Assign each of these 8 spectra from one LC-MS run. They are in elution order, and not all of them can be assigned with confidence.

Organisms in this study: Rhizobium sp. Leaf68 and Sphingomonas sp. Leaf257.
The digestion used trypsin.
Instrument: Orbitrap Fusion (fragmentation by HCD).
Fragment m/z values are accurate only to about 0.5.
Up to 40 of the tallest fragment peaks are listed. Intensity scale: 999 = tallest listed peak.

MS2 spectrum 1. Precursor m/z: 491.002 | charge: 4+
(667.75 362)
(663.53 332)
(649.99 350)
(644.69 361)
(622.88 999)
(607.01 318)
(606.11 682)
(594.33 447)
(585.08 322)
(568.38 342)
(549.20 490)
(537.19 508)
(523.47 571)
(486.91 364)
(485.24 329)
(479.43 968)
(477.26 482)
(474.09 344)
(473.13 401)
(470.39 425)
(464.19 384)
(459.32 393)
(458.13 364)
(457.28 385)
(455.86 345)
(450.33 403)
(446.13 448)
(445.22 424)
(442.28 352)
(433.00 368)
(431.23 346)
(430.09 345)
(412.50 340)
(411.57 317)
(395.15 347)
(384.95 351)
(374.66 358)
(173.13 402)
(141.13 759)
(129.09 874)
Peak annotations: 431.23 y(4); 568.38 y(5) +H; 523.47 y(9)++; 594.33 y(11)++ +AA; 477.26 b(5)
Plausible peptides:
* GKGYAPAEAAADKYHGVQK [85%]
Share of listed intensity explained: 12%
Backbone bonds with an ion: 5 of 18
Neutral mass: 1959.979 Da

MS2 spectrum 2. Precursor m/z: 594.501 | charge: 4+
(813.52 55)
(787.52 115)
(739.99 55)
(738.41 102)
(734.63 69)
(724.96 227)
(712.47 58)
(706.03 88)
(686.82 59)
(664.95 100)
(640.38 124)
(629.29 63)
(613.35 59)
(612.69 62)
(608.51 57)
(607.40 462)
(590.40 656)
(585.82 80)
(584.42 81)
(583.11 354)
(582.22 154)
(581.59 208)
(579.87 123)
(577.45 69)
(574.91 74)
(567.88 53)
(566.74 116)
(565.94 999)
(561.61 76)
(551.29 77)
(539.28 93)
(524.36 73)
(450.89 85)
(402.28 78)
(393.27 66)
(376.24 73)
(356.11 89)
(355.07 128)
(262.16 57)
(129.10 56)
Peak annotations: nothing assigned
Plausible peptides: no reliable match
Neutral mass: 2373.975 Da

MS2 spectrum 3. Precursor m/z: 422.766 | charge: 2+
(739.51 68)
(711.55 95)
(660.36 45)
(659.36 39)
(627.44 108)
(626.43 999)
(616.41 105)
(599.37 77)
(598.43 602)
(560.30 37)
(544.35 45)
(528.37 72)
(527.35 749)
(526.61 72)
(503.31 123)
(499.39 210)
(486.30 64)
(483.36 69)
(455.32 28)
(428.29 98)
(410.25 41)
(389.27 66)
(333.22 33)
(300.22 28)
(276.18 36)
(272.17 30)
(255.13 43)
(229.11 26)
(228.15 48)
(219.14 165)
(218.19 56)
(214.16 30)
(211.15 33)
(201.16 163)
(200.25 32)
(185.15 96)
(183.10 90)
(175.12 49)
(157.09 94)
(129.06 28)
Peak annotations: 219.14 y(2) +LS; 228.15 b(2) +RA; 428.29 b(4) +VT; 527.35 b(5) +V; 626.43 b(6) +V; 739.51 b(7) +L; 201.16 y(2)-H2O; 300.22 y(3)-H2O; 211.15 b(2)-NH3; 410.25 b(4)-H2O; 129.06 a(1); 200.25 a(2); 499.39 a(5); 598.43 a(6); 711.55 a(7); 528.37 b(5) M+1; 627.44 b(6) M+1
Plausible peptides:
* RAVTVVLS [85%]
Share of listed intensity explained: 72%
Backbone bonds with an ion: 5 of 7
Protein: Peptidoglycan-associated lipoprotein (pal, A0A147JD15)
Residues: 167-174
Neutral mass: 843.517 Da

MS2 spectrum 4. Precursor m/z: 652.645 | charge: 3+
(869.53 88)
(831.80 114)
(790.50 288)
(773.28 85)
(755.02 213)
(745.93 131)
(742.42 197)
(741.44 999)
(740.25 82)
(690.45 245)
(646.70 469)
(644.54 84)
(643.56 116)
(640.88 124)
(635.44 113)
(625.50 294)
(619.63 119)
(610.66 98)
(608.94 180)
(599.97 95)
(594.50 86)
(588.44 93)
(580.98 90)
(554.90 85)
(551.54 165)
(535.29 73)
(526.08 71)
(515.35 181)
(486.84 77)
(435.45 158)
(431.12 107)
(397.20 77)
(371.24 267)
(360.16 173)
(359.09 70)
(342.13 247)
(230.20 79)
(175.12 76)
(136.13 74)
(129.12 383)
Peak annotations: nothing assigned
Plausible peptides: unassigned
Neutral mass: 1954.913 Da

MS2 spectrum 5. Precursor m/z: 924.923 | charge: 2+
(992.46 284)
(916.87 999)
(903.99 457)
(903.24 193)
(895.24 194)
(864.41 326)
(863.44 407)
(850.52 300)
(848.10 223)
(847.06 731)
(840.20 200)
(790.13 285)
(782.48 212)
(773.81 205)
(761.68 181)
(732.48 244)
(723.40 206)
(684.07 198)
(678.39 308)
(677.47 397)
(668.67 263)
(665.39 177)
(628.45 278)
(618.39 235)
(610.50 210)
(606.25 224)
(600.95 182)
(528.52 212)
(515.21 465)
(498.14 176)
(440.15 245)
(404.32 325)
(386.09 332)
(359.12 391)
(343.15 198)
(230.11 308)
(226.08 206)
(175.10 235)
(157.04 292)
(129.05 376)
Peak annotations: nothing assigned
Plausible peptides: unassigned
Neutral mass: 1847.831 Da

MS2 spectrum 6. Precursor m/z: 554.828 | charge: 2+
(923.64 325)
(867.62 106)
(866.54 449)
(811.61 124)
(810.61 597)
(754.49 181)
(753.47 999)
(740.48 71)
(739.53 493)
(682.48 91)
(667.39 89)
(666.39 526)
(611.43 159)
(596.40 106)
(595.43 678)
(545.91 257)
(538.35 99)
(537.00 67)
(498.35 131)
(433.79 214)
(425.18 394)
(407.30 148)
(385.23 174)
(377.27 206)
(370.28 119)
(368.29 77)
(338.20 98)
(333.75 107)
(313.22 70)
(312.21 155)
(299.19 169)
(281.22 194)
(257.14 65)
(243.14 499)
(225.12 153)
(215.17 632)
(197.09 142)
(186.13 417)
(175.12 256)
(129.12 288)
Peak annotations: 175.12 y(1) +R; 312.21 y(2) +H; 425.18 y(3) +L; 538.35 y(4) +L; 595.43 y(5) +G; 666.39 y(6) +A; 333.75 y(6)++; 753.47 y(7) +S; 377.27 y(7)++; 866.54 y(8) +L; 433.79 y(8)++; 243.14 b(2) +EL; 407.30 y(3)-H2O; 368.29 y(7)-H2O++; 225.12 b(2)-H2O; 338.20 b(3)-H2O; 215.17 a(2); 545.91 p-H2O++; 596.40 y(5) M+1; 667.39 y(6) M+1; 754.49 y(7) M+1; 867.62 y(8) M+1
Plausible peptides:
* ELLSAGLLHR [99%]
Share of listed intensity explained: 63%
Backbone bonds with an ion: 8 of 9
Protein: Phosphogluconate dehydratase (edd, A0A7Y7UPC5)
Residues: 360-369
Neutral mass: 1107.641 Da

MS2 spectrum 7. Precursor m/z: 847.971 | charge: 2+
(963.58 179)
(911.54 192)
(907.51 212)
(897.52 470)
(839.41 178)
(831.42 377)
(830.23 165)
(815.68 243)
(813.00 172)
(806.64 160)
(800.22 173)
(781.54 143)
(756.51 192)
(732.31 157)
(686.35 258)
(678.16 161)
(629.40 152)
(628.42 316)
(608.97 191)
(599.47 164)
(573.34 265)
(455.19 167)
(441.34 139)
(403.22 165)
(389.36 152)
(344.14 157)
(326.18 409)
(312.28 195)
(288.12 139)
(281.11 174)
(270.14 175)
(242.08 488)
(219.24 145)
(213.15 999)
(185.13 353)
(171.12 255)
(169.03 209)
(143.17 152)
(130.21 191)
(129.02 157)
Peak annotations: 573.34 y(5); 686.35 y(6) +L; 897.52 y(8) +PN; 213.15 b(2) +VL; 326.18 b(3) +I; 129.02 y(1)-H2O; 242.08 y(2)-H2O; 185.13 a(2)
Plausible peptides:
* VLIVEDEPNLGQQLK [90%]
Share of listed intensity explained: 36%
Backbone bonds with an ion: 5 of 14
Neutral mass: 1693.927 Da

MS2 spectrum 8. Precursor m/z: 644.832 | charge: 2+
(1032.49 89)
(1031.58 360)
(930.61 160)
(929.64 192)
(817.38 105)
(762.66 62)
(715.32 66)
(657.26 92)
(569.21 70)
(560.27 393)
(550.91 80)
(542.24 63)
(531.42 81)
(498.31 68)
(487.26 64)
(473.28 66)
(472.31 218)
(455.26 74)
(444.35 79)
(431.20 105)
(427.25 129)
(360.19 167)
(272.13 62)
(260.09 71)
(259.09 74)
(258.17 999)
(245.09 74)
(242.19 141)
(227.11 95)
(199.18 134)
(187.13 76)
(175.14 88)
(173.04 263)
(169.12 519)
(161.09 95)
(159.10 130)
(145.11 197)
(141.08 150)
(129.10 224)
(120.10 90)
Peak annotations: 161.09 y(2) +AA; 258.17 y(3) +P; 817.38 y(8); 472.31 b(4); 1031.58 b(9); 455.26 b(4)-NH3; 444.35 a(4); 120.10 imm(F); 473.28 b(4) M+1; 1032.49 b(9) M+1
Plausible peptides:
* KFPVPFDAEPAA [85%]
Share of listed intensity explained: 35%
Backbone bonds with an ion: 3 of 11
Neutral mass: 1287.649 Da